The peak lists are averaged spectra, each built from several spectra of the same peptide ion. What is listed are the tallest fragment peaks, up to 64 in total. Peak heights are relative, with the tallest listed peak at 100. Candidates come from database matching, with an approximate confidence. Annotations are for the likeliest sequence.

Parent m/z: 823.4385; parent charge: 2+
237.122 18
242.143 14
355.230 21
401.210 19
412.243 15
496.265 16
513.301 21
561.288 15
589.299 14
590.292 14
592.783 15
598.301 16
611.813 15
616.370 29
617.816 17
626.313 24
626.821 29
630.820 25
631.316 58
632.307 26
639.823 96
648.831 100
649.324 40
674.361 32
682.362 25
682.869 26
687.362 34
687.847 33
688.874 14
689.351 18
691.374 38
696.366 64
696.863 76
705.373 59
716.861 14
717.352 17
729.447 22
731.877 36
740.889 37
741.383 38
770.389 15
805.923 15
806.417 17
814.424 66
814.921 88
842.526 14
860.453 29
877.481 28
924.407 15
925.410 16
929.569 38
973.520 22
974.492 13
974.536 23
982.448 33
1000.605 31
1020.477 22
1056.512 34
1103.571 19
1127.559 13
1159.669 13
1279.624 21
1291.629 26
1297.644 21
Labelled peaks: 237.122: y2 +AF, 1020.477: y9, 617.816: y11 2+ +TI, 1291.629: y12 +G, 242.143: b2 +QL, 355.230: b3 +L, 513.301: b5 +GT, 877.481: b8 +INH, 496.265: b9 2+ +N, 598.301: b11 2+ +FG, 648.831: b12 2+ +T, 705.373: b13 2+ +L, 740.889: b14 2+ +A, 860.453: b8-NH3, 973.520: b9-H2O, 974.492: b9-NH3, 561.288: b10-NH3 2+, 589.299: b11-H2O 2+, 1279.624: b12-NH3, 639.823: b12-H2O 2+, 696.366: b13-H2O 2+, 696.863: b13-NH3 2+, 731.877: b14-H2O 2+, 814.424: precursor-H2O 2+, 814.921: precursor-NH3 2+, 649.324: b12 2+ isotope, 741.383: b14 2+ isotope, 974.536: b9-H2O isotope
Candidates:
1) QLLGTINHNFGTLAF - 0.99
Elemental formula: C76H116N20O21
Calculated mass: 1644.8624 Da

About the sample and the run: The analysed material came from Zea mays. The peptide ions were fragmented by CID.